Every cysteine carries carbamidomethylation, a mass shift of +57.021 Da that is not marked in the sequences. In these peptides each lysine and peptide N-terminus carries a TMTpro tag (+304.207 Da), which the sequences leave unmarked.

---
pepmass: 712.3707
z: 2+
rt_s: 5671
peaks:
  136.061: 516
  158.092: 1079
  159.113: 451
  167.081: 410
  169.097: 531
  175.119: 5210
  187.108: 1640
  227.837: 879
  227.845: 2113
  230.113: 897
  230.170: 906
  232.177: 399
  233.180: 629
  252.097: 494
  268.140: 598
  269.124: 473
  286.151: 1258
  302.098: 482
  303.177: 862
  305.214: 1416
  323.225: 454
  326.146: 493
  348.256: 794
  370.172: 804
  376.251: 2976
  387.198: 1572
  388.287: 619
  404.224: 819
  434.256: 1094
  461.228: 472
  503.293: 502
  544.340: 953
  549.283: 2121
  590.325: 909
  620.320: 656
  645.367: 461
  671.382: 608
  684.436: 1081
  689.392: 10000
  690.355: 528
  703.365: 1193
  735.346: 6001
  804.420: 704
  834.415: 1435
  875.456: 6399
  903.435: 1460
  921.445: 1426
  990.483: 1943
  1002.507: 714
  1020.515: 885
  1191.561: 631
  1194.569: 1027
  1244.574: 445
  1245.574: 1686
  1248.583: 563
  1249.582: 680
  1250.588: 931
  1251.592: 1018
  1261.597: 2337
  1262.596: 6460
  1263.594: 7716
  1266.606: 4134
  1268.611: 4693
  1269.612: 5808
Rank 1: EDADVSVTQR - high, 99%
PTMs: only the fixed ones; Calculated mass: 1422.7275 Da; Precursor mass error: -0.5 ppm; Explained intensity: 50%; Backbone bonds with an ion: 9 of 9; Organism: Homo sapiens; Observed mass: 1422.727 Da
Matched peaks: 158.092 -> y1-NH3, 159.113 -> internal VS-CO, 169.097 -> internal VS-H2O, 175.119 -> y1, 187.108 -> internal VS, 230.113 -> internal TQ, 286.151 -> y2-NH3, 302.098 -> internal DAD, 303.177 -> y2, 305.214 -> cleaved tag, 387.198 -> y3-NH3, 404.224 -> y3, 434.256 -> b1, 503.293 -> y4, 549.283 -> b2, 590.325 -> y5, 620.320 -> b3, 671.382 -> y6-H2O, 689.392 -> y6, 703.365 -> precursor-H2O(2+), 735.346 -> b4, 804.420 -> y7, 834.415 -> b5, 875.456 -> y8, 903.435 -> b6-H2O, 921.445 -> b6, 990.483 -> y9, 1002.507 -> b7-H2O, 1020.515 -> b7

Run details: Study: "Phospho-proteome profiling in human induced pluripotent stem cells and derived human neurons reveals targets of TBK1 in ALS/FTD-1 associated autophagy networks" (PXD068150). Biological source: Homo sapiens. Experimental condition: method: TMTpro 18-plex, Orbitrap HCD MS2. Digestion of the proteins employed trypsin. Ions fragmented via HCD.